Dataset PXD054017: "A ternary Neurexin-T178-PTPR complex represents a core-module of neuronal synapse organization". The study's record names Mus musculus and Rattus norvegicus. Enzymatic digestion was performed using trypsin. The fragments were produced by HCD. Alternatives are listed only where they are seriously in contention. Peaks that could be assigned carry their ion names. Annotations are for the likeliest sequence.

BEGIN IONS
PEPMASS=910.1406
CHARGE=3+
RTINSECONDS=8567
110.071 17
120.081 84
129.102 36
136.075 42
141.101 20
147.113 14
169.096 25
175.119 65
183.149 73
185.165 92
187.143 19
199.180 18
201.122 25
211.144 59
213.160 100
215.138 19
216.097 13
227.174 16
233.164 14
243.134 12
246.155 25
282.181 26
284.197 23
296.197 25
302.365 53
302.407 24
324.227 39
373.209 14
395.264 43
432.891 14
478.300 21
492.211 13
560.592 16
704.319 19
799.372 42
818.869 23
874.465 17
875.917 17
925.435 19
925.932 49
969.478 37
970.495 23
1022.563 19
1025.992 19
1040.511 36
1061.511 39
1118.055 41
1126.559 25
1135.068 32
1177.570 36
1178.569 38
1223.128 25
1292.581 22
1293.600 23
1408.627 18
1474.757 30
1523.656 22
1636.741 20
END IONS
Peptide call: no reliable match